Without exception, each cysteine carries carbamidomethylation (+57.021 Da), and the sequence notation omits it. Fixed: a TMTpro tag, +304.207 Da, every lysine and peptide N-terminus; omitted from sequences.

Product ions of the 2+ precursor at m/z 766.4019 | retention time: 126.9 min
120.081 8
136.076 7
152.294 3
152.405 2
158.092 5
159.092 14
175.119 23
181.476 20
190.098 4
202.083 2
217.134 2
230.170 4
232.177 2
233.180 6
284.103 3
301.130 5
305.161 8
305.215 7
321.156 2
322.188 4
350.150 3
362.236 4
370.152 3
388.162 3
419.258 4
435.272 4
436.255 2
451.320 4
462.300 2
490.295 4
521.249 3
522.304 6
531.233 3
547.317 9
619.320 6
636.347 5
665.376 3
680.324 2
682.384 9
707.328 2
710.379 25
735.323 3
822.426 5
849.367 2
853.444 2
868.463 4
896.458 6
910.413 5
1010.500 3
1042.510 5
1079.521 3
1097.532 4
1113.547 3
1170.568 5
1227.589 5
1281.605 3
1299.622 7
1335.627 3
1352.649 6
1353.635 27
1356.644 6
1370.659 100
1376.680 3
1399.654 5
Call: GGAGYWNSLFR (0.99)
Modifications: only the fixed ones; Chemical formula: C65[13C]7H103N17[15N]2O18; Calculated mass: 1530.7904 Da; Mass error: -0.8 ppm; Share of listed intensity explained: 43%; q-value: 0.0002; Residues the ladder does not order: none
Annotation: {"175.119": "y1", "322.188": "y2", "435.272": "y3", "522.304": "y4", "636.347": "y5", "822.426": "y6", "1042.510": "y8", "1113.547": "y9", "1170.568": "y10", "362.236": "b1", "419.258": "b2", "490.295": "b3", "547.317": "b4", "710.379": "b5", "896.458": "b6", "1010.500": "b7", "1097.532": "b8", "158.092": "y1-NH3", "305.161": "y2-NH3", "619.320": "y5-NH3", "1079.521": "b8-H2O", "462.300": "a3", "682.384": "a5", "868.463": "a6", "370.152": "int. WNS-H2O", "388.162": "int. WNS", "120.081": "immonium F", "136.076": "immonium Y", "159.092": "immonium W", "305.215": "tag ion"}

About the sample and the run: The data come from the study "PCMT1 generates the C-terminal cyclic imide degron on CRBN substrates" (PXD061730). Organisms in this study: Homo sapiens and Mus musculus. Sample conditions: run type: fraction series; material: hippocampus; tmt channels: wild type and Crbn knockout mice (4 each); fraction: 10. The proteins had been digested by trypsin. The spectra come from Orbitrap Eclipse, and fragmentation was by HCD.